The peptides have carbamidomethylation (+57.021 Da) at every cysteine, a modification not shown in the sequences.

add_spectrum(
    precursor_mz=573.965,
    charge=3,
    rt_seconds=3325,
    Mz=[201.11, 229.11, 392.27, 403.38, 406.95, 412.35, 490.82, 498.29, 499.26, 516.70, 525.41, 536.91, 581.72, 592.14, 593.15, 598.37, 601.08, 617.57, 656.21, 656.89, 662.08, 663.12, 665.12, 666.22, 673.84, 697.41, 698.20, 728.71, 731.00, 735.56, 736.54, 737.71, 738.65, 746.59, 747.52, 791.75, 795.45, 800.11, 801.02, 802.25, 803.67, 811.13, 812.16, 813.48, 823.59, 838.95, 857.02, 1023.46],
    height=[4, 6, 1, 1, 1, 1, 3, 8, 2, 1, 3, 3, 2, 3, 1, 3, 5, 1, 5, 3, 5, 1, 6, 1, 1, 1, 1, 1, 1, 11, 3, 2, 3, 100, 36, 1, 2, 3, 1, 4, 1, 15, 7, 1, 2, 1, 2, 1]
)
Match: VEYQQFLDVVSQHK [99%]
Modified residues: none | Elemental formula: C78H118N20O24 | Monoisotopic mass: 1718.8628 Da | Intensity explained: 53% | Cleavages seen: 8 of 13 | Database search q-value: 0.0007 | Protein: Paraflagellar rod protein PR40 (O81156) | Protein positions: 105-118 | Precursor neutral mass: 1718.873 Da | Stretches of unproven order: L7-D8, V10-K14
Fragment ions: 746.59 [y(12)++], 811.13 [y(13)++], 229.11 [b(2)], 665.12 [y(11)++], 601.08 [y(10)++], 201.11 [a(2)], 536.91 [y(9)++], 598.37 [y(5)], 795.45 [b(6)], 1023.46 [b(8)]

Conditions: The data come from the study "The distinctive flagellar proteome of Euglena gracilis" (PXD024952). The sample comes from Euglena gracilis. Sample details: strain: Z1; medium: Hutner's medium; material: flagellar fraction. Digestion: trypsin. Fragmentation was carried out by CID, with LTQ Orbitrap Velos as the instrument. Fragment tolerance: 0.5 m/z.